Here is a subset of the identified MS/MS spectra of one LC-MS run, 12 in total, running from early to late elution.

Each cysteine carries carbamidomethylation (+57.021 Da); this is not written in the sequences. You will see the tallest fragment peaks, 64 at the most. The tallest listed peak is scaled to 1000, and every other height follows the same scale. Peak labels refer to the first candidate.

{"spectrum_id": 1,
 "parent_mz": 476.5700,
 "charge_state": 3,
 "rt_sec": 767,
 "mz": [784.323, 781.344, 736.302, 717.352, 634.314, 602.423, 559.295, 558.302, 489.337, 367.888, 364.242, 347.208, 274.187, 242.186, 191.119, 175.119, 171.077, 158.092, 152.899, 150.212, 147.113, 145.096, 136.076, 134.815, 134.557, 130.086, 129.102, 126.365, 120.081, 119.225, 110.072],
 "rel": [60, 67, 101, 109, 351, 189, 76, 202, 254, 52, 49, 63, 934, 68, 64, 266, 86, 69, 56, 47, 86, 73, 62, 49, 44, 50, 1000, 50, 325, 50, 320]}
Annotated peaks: 120.081 imm(F); 158.092 y1-NH3+; 175.119 y1+; 274.187 y2+; 347.208 b3+; 558.302 b5-H2O+; 634.314 y6+; 717.352 y7-CH4SO+; 781.344 y7+
Rank 1: KFAQTAM[+15.9949]GTSDVR
Certainty: 90%
PTMs: oxidation on M7
Precursor error: +0.5 ppm
Explained intensity: 45%
Protein match: 60S ribosomal protein L31 (PTTT1_LOCUS38101, A0A8J9TTG2)
Precursor neutral mass: 1426.688 Da

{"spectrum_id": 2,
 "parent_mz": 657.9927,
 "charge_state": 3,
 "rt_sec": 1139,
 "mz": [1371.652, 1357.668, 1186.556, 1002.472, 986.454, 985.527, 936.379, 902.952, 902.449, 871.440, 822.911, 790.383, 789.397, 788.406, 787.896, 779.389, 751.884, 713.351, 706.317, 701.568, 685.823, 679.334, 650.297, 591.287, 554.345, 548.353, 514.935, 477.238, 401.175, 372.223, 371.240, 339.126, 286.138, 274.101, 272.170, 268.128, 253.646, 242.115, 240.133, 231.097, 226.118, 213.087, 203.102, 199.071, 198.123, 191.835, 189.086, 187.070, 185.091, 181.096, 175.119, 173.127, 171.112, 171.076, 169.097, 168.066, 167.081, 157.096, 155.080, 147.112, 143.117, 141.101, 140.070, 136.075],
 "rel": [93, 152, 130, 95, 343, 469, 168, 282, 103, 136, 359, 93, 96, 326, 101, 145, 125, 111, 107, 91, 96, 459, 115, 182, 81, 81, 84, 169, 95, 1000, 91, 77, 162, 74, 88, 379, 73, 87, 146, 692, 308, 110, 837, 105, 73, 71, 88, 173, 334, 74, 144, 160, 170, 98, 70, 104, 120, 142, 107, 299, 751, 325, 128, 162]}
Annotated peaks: 147.112 y1+; 203.102 a2+; 213.087 b2-H2O+; 231.097 b2+; 268.128 internal PST-H2O; 286.138 internal PST; 372.223 y3+; 679.334 y13++; 713.351 y6+; 779.389 y15++; 822.911 y16++; 871.440 y17++; 1357.668 y13+
Rank 1: TEPSTVSATSAARPEDPQK
Certainty: 90%
PTMs: none
Precursor error: +0.9 ppm
Explained intensity: 38%
Protein match: Uncharacterized protein (PTTT1_LOCUS15934, A0A8J9T352)
Precursor neutral mass: 1970.956 Da

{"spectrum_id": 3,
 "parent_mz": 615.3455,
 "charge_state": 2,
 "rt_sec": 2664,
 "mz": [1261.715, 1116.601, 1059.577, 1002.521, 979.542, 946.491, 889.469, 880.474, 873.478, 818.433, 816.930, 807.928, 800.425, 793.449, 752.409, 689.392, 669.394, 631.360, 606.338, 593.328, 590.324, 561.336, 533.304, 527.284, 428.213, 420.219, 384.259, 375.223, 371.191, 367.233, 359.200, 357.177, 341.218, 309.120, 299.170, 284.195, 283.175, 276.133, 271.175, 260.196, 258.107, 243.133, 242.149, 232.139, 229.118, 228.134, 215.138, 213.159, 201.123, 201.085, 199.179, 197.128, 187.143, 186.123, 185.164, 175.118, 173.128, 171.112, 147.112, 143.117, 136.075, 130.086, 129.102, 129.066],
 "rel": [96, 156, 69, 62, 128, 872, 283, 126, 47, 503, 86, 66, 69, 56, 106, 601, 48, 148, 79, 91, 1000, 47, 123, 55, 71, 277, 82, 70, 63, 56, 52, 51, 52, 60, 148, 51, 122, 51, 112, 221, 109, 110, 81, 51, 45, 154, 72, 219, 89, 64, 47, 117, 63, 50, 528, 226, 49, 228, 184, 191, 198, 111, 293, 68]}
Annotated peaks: 129.066 internal GA; 143.117 a2+; 171.112 b2+; 173.128 internal IS-CO; 175.118 y1+; 201.085 internal AE; 201.123 internal IS; 228.134 internal GLG; 229.118 internal EV; 232.139 y2+; 242.149 internal LGA; 258.107 internal GAE; 284.195 b3+; 299.170 internal GLGA; 341.218 b4+; 357.177 internal GAEV; 371.191 internal LGAE; 420.219 y4+; 533.304 y5+; 590.324 y6+; 606.338 parent-H2O++; 689.392 y7+; 800.425 y8-H2O+; 818.433 y8+; 889.469 y9+; 946.491 y10+; 1059.577 y11+; 1116.601 y12+
Rank 1: LGLGAEVGISTGR
Certainty: 99%
PTMs: none
Precursor error: -0.9 ppm
Explained intensity: 59%
Protein match: Delta-1-pyrroline-5-carboxylate synthase (P5CS, B7GBH2)
Precursor neutral mass: 1228.676 Da
Likely also present: VLEAGNPGKVSTVAFDIK, charge 3, m/z 615.68; its peaks: 147.112 y1+; 213.159 b2+; 260.196 y2+; 375.223 y3+; 593.328 y5+; 880.474 y8+; 979.542 y9+; 1261.715 y12+

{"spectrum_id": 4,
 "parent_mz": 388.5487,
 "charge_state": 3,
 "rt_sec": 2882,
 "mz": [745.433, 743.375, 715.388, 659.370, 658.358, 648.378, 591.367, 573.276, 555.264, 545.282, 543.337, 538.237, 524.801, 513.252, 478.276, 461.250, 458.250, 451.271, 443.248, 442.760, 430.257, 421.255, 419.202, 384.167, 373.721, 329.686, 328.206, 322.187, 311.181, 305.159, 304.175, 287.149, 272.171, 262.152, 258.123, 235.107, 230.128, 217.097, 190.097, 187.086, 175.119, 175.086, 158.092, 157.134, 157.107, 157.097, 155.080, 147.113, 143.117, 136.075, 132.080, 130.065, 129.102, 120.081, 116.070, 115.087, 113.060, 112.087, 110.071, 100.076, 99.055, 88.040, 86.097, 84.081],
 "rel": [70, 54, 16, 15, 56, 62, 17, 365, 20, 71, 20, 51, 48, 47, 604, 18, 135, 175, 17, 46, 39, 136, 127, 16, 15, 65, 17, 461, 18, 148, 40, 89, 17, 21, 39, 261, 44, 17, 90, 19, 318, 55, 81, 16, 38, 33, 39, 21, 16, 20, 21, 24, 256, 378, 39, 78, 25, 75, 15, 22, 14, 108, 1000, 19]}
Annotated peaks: 86.097 imm(L/I); 88.040 a1+; 112.087 imm(R-NH3); 120.081 imm(F); 129.102 internal GV-CO; 155.080 internal PG; 157.097 internal GV; 157.107 y1-H2O+; 158.092 y1-NH3+; 175.119 y1+; 235.107 a2+; 304.175 y2-H2O+; 305.159 y2-NH3+; 311.181 internal RPG; 322.187 y2+; 419.202 b3+; 421.255 y3+; 442.760 y8-NH3++; 451.271 y8++; 458.250 internal FRPG; 461.250 y4-NH3+; 478.276 y4+; 524.801 y9++; 545.282 a5+; 555.264 b5-H2O+; 573.276 b5+; 648.378 y6+; 715.388 a7+; 743.375 b7+; 745.433 y7+
Rank 1: DFRPGLGVFR
Certainty: 99%
PTMs: none
Precursor error: -0.4 ppm
Explained intensity: 83%
Protein match: SnoaL-like domain-containing protein (PTTT1_LOCUS38016, A0A8J9X7L3)
Precursor neutral mass: 1162.624 Da

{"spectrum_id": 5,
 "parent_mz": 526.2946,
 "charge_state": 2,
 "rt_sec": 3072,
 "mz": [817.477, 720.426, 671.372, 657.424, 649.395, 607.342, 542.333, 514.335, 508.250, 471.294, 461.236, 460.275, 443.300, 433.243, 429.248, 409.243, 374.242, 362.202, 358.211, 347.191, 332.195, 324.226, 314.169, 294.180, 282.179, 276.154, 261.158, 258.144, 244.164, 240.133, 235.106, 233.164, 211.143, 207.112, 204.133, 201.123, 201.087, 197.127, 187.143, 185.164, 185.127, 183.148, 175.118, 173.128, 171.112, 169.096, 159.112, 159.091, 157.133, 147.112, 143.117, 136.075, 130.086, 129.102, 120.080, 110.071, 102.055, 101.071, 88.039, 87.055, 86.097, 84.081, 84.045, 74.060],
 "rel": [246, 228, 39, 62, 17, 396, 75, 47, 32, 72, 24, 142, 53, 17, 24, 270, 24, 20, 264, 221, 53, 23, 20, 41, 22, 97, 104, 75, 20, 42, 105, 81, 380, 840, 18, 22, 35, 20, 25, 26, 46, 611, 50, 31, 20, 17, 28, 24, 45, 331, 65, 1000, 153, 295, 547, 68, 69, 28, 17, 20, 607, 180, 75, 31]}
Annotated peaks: 84.045 imm(E-H2O); 84.081 imm(K-NH3); 86.097 imm(L/I); 102.055 imm(E); 120.080 imm(F); 129.102 y1-H2O+; 130.086 y1-NH3+; 136.075 imm(Y); 147.112 y1+; 157.133 internal LA-CO; 183.148 internal PL-CO; 185.127 internal LA; 201.087 internal AE; 207.112 a2+; 211.143 internal PL; 233.164 internal LF-CO; 235.106 b2+; 258.144 y2-H2O+; 261.158 internal LF; 276.154 y2+; 314.169 internal LAE; 332.195 internal FLA; 347.191 y3+; 358.211 internal PLF; 374.242 internal LFL; 409.243 y7++; 460.275 y4+; 461.236 internal FLAE; 471.294 internal PLFL; 542.333 internal PLFLA; 607.342 y5+; 671.372 internal PLFLAE; 720.426 y6+; 817.477 y7+
Rank 1: AYPLFLAEK
Certainty: 99%
PTMs: none
Precursor error: -0.3 ppm
Explained intensity: 89%
Protein match: NADH:ubiquinone reductase (non-electrogenic) (PTTT1_LOCUS53510, A0A8J9TFD5)
Precursor neutral mass: 1050.575 Da

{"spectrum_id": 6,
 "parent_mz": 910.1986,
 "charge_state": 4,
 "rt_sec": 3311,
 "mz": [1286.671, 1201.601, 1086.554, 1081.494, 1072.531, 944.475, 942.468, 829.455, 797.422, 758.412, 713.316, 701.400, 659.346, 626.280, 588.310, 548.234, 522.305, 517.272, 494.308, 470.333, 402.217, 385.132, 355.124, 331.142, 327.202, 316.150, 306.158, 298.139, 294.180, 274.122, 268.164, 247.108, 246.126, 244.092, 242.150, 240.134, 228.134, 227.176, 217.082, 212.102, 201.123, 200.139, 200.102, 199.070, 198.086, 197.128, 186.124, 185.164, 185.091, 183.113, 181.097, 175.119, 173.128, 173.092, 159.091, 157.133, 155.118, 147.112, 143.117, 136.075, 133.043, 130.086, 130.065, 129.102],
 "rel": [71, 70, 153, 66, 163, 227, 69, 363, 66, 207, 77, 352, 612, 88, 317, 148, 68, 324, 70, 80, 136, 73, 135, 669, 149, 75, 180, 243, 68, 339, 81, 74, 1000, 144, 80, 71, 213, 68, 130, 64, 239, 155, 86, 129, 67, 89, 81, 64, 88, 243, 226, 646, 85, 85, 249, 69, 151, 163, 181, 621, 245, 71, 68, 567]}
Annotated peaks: 133.043 imm(C(cam)); 175.119 y1+; 181.097 y3++; 200.102 internal AAG; 227.176 b2+; 228.134 internal AGV; 242.150 internal AVA; 306.158 internal AHP; 494.308 a5+; 517.272 y5+; 522.305 b5+; 588.310 y6+; 659.346 y7+; 758.412 y8+; 829.455 y9+; 944.475 y10+; 1072.531 y11+
Rank 1: LLSAHPSLTATCLNLCEAQNATAQQDAVAAGVADR
Certainty: 90%
PTMs: only the fixed ones
Precursor error: +0.8 ppm
Explained intensity: 33%
Protein match: Methyltransferase domain-containing protein (PTTT1_LOCUS41495, A0A8J9SFU0)
Precursor neutral mass: 3636.765 Da

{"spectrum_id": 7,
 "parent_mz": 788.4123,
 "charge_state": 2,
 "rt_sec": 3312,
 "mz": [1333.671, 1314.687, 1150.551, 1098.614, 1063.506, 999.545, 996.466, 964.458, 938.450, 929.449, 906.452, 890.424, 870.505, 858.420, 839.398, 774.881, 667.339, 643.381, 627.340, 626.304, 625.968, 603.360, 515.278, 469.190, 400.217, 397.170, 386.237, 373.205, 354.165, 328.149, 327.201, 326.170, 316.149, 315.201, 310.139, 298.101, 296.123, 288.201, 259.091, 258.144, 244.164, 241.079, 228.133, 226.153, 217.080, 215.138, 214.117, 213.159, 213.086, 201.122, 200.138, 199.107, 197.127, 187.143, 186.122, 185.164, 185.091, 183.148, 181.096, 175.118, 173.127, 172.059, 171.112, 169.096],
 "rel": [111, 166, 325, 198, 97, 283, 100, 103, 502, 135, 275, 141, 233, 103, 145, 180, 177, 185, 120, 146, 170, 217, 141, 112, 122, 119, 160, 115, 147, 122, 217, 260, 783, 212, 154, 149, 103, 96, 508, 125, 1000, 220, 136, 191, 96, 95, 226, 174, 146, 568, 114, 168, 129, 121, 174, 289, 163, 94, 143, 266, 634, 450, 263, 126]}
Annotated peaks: 185.164 a2+; 213.159 b2+; 226.153 y2-H2O+; 244.164 y2+; 315.201 y3+; 327.201 b3+; 1063.506 y9+; 1150.551 y10+
Rank 1: IVNVSSEAWQFAPK
Certainty: 90%
PTMs: none
Precursor error: +0.5 ppm
Explained intensity: 18%
Protein match: Uncharacterized protein (PTTT1_LOCUS44806, A0A8J9TWB4)
Precursor neutral mass: 1574.810 Da

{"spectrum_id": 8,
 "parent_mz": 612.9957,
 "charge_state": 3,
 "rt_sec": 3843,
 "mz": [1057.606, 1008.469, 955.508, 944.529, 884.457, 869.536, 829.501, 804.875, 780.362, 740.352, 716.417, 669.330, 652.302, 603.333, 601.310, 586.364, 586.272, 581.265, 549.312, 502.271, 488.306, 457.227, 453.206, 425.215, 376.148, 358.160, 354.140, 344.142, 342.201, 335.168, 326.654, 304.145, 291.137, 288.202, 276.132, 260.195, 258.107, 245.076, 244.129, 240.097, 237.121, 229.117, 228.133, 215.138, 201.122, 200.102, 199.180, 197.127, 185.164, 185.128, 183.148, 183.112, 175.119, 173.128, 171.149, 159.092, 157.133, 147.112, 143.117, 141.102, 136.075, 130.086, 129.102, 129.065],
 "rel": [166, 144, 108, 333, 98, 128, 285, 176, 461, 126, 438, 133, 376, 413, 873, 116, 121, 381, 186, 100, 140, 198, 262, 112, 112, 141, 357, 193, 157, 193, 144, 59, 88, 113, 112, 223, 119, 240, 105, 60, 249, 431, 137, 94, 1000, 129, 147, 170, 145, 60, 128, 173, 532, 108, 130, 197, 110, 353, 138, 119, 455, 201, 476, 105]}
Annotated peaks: 129.102 y1-H2O+; 130.086 y1-NH3+; 147.112 y1+; 260.195 y2+; 291.137 b5++; 326.654 b6++; 342.201 internal IDL; 344.142 internal DEV; 354.140 b3+; 358.160 internal IDE; 425.215 a4+; 453.206 b4+; 457.227 internal DLID; 488.306 y4+; 581.265 b5+; 603.333 y5+; 652.302 b6+; 716.417 y6+; 780.362 b7+; 829.501 y7+; 944.529 y8+; 1008.469 b9+; 1057.606 y9+
Rank 1: TDHVQAQIDLIDEVLK
Certainty: 99%
PTMs: none
Precursor error: +1.3 ppm
Explained intensity: 43%
Protein match: Methyltransferase type 11 domain-containing protein (PTTT1_LOCUS12917, A0A8J9X0S4)
Precursor neutral mass: 1835.965 Da

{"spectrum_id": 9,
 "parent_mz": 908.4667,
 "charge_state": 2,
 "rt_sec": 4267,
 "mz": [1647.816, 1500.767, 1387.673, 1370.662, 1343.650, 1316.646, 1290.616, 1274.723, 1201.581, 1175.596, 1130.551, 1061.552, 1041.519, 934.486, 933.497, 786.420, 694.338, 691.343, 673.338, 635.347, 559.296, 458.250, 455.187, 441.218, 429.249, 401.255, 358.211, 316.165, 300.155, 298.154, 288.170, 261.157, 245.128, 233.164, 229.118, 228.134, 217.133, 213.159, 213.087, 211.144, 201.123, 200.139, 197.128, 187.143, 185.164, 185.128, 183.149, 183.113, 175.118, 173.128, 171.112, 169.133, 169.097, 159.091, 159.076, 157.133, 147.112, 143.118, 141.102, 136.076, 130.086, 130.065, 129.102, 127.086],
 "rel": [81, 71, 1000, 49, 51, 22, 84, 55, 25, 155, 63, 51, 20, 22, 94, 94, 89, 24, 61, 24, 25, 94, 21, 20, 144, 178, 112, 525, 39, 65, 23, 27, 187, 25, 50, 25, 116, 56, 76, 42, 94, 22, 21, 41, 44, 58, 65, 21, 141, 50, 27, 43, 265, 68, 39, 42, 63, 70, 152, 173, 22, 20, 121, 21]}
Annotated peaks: 141.102 a2+; 159.091 imm(W); 169.097 b2+; 175.118 y1+; 183.149 internal LP-CO; 200.139 internal LN-CO; 211.144 internal LP; 213.087 internal PD; 217.133 internal PF-CO; 228.134 internal LN; 233.164 internal FL-CO; 245.128 internal PF; 261.157 internal FL; 288.170 a3+; 298.154 b3-H2O+; 316.165 b3+; 358.211 internal PFL; 401.255 a4+; 429.249 b4+; 441.218 y3-NH3+; 455.187 internal PDNQ; 458.250 y3+; 559.296 y4+; 673.338 y5+; 694.338 y11++; 786.420 y6+; 933.497 y7+; 1061.552 y8+; 1175.596 y9+; 1290.616 y10+; 1370.662 y11-NH3+; 1387.673 y11+; 1500.767 y12+; 1647.816 y13+
Rank 1: APFLPDNQFLNTPWR
Certainty: 99%
PTMs: none
Precursor error: +4.6 ppm
Explained intensity: 75%
Protein match: Oxidoreductase (PTTT1_LOCUS22803, A0A8J9T391)
Precursor neutral mass: 1814.919 Da

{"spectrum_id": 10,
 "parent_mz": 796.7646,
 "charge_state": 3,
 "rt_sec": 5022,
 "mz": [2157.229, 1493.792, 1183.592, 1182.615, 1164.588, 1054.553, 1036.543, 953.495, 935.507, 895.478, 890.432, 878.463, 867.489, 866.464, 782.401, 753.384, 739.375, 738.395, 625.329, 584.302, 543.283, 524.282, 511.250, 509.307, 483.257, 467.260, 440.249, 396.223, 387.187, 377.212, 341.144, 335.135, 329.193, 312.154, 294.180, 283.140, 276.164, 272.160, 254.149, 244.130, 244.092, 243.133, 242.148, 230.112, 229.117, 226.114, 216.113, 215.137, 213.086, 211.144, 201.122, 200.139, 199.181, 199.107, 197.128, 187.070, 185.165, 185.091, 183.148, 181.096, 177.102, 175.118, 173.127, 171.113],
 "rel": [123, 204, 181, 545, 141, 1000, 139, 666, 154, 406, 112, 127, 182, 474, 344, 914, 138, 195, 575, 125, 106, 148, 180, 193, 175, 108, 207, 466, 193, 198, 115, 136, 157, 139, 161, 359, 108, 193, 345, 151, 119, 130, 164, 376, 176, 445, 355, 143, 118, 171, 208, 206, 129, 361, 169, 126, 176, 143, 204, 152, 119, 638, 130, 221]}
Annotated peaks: 171.113 internal GL; 173.127 internal SL-CO; 175.118 y1+; 181.096 internal PT-H2O; 183.148 internal LP-CO; 185.091 internal DP-CO; 197.128 internal TL-H2O; 199.107 internal PT; 201.122 internal SL; 211.144 internal LP; 213.086 internal DP; 215.137 internal TL; 229.117 internal LD; 230.112 internal QT; 242.148 internal LQ; 254.149 b3-H2O+; 272.160 b3+; 276.164 y2+; 283.140 internal PQG; 341.144 internal DPQ; 377.212 y3+; 387.187 b4+; 396.223 internal PQGL; 440.249 internal PTLQ; 509.307 internal PQGLL; 524.282 y4+; 625.329 y5+; 738.395 y13-H2O++; 753.384 y6+; 782.401 b8+; 866.464 y7+; 867.489 a9+; 878.463 b9-NH3+; 895.478 b9+; 935.507 y8-H2O+; 953.495 y8+; 1036.543 y9-H2O+; 1054.553 y9+; 1164.588 y10-H2O+; 1182.615 y10+; 1493.792 y13+
Rank 1: ASLDPQGLLPTLQTSLQTFTTR
Certainty: 99%
PTMs: none
Precursor error: +1.0 ppm
Explained intensity: 76%
Protein match: SBF1/SBF2 domain-containing protein (PTTT1_LOCUS29126, A0A8J9T5X1)
Precursor neutral mass: 2387.272 Da

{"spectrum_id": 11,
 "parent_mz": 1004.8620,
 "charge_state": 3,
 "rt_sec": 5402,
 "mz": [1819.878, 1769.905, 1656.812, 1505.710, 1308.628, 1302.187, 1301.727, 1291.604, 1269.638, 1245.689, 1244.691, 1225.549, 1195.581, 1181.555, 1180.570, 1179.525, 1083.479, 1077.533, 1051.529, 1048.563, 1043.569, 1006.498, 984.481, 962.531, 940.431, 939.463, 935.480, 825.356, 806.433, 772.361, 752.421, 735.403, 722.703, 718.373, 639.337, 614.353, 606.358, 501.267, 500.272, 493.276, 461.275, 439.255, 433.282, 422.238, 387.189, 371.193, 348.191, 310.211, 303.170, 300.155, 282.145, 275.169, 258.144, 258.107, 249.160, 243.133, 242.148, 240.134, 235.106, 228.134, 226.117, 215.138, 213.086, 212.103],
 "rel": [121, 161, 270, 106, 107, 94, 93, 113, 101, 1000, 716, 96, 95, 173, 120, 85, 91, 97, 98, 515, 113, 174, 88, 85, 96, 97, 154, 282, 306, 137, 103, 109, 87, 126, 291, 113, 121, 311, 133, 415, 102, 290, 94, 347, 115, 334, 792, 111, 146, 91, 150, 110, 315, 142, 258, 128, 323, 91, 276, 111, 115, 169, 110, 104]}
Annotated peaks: 258.144 y2-NH3+; 275.169 y2+; 300.155 internal LDA; 310.211 internal LPV; 348.191 b3+; 371.193 internal LQE; 422.238 y3+; 433.282 a4+; 439.255 internal PVLE; 461.275 b4+; 493.276 y4+; 606.358 y5+; 639.337 internal PVLEAE; 718.373 b6+; 735.403 y6+; 806.433 y7+; 935.480 y8+; 1048.563 y9+; 1244.691 y11+; 1245.689 y11+ iso1
Rank 1: IAYLQELDAMHQELLPVLEAELAFQK
Certainty: 90%
PTMs: none
Precursor error: -1.2 ppm
Explained intensity: 51%
Protein match: Uncharacterized protein (PHATRDRAFT_49053, B7G9C2)
Precursor neutral mass: 3011.564 Da

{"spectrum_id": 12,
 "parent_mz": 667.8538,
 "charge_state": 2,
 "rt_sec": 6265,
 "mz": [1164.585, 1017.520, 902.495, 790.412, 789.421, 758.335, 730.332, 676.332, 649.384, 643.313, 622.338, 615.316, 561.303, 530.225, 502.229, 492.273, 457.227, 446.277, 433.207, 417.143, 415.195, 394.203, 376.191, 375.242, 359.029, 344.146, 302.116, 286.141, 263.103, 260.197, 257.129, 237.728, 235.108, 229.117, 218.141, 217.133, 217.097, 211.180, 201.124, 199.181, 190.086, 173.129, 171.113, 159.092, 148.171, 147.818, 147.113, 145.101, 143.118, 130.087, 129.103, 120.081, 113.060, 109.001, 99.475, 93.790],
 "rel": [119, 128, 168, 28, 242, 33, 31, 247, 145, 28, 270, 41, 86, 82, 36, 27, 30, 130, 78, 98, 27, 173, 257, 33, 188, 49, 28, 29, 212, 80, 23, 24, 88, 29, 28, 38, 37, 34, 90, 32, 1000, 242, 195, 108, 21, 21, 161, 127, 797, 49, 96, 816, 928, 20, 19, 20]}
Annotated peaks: 120.081 imm(F); 129.103 y1-H2O+; 130.087 y1-NH3+; 143.118 a2+; 147.113 y1+; 159.092 imm(W); 171.113 b2+; 201.124 internal DL-CO; 229.117 internal DL; 235.108 internal FD-CO; 260.197 y2+; 263.103 internal FD; 344.146 internal IDD; 415.195 b4-H2O+; 417.143 internal DDW; 433.207 b4+; 446.277 y3+; 457.227 internal DLID; 530.225 internal IDDW; 561.303 y4+; 676.332 y5+; 789.421 y6+; 902.495 y7+; 1017.520 y8+; 1164.585 y9+
Rank 1: GIFDLIDDWLK
Certainty: 99%
PTMs: none
Precursor error: +0.9 ppm
Explained intensity: 51%
Protein match: Photosystem II D2 protein (psbD, A0T097)
Precursor neutral mass: 1333.693 Da

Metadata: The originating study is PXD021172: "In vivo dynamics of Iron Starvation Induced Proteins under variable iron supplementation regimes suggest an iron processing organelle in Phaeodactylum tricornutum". The origin of the sample is Phaeodactylum tricornutum. Sample details: material: cells. Proteins were proteolysed with trypsin. Recorded on Q Exactive Plus.